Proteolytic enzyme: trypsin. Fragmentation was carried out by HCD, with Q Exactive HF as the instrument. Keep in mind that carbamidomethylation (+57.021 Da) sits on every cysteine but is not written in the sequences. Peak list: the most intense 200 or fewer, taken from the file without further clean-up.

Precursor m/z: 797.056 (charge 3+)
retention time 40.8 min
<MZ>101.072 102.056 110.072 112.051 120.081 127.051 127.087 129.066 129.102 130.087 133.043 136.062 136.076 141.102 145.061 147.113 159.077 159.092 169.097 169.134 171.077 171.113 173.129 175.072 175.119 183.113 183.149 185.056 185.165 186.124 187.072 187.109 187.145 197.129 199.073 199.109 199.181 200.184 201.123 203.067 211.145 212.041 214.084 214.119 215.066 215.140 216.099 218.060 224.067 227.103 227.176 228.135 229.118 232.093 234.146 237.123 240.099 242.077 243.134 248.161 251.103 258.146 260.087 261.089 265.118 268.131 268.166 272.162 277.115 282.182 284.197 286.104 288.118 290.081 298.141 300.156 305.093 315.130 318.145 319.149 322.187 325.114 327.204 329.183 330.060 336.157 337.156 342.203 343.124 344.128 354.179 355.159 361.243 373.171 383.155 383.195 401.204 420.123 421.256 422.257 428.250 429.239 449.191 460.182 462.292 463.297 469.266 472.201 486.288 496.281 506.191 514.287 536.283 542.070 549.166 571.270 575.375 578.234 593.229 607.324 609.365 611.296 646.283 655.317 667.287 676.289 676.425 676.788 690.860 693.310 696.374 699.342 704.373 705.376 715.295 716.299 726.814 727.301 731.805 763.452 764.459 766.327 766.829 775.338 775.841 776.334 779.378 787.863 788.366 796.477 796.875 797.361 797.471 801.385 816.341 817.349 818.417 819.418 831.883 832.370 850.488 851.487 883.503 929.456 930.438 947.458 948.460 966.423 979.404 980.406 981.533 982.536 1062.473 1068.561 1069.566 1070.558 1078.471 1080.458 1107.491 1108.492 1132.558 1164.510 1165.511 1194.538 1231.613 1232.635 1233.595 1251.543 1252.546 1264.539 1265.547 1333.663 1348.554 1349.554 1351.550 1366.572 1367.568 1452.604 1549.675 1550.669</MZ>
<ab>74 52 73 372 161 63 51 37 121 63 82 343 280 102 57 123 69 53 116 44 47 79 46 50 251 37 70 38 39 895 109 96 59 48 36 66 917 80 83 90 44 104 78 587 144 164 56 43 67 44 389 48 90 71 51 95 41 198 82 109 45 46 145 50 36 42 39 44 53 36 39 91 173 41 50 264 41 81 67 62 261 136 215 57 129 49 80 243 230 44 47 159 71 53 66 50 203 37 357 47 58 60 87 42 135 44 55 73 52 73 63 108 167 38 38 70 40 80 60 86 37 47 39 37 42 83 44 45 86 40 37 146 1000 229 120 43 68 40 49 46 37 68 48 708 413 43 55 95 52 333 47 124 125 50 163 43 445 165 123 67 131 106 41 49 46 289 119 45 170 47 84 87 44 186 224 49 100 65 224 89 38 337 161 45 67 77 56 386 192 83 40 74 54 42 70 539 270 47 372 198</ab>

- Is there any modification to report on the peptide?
  Negative.

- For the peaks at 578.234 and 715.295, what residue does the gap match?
  For a gap of 137.061, the match is histidine (H), with residue mass 137.059.

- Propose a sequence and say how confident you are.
  NVLTGELLPTSGEVYTHENCR (0.99)

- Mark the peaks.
  102.056 → imm E
110.072 → imm H
133.043 → imm C(cam)
136.076 → imm Y
175.119 → y(1)
186.124 → a(2)
214.119 → b(2)
272.162 → internal LTG
288.118 → internal TGE
300.156 → internal GEL
327.204 → b(3)
373.171 → internal SGEV
401.204 → internal LTGE
428.250 → b(4)
449.191 → y(3)
472.201 → internal PTSGE
571.270 → internal PTSGEV
578.234 → y(4)
667.287 → y(11)-H2O(2+)
676.289 → y(11)(2+)
676.788 → y(11)(2+) iso1
715.295 → y(5)
716.299 → y(5) iso1
726.814 → y(12)(2+)
766.327 → y(13)-H2O(2+)
766.829 → y(13)-H2O(2+) iso1
775.338 → y(13)(2+)
775.841 → y(13)(2+) iso1
816.341 → y(6)
817.349 → y(6) iso1
831.883 → y(14)(2+)
979.404 → y(7)
980.406 → y(7) iso1
1078.471 → y(8)
1264.539 → y(10)
1265.547 → y(10) iso1
1452.604 → y(12)
1549.675 → y(13)
1550.669 → y(13) iso1

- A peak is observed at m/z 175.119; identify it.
  The m/z 175.119 peak is y(1), meaning the last residue (R), charge 1+.